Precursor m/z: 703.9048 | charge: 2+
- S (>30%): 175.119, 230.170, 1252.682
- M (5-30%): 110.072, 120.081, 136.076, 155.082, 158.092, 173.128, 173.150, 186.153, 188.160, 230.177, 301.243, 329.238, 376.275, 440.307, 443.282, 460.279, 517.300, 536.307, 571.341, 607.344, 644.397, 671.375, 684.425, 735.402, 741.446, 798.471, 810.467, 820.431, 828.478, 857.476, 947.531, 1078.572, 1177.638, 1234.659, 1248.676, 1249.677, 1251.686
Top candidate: [TMT6plex]-VMGPGVSYLVR
Conf.: 0.99
Modified residues: a TMT 6/10/11-plex tag on the N-terminus | Theoretical neutral mass: 1405.7954 Da | Precursor error: -0.3 ppm | Bond coverage: 6 of 10 | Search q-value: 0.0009 | Source protein: SHC-transforming protein 1 (SHC1, P29353) | Species: Homo sapiens | Measured neutral mass: 1405.795 Da
Peak assignments:
* 136.076 = Imm-Y
* 158.092 = y1-NH3
* 175.119 = y1
* 230.170 = tag ion
* 301.243 = a1
* 329.238 = b1
* 460.279 = b2
* 517.300 = b3
* 671.375 = b5
* 857.476 = b7
* 947.531 = y9
* 1078.572 = y10

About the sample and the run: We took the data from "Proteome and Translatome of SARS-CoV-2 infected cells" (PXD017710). organism=Homo sapiens. Sample conditions: run type: fraction series; material: cells; fraction: 7. Enzyme: trypsin. Spectra were acquired by HCD fragmentation; the instrument was Q Exactive HF.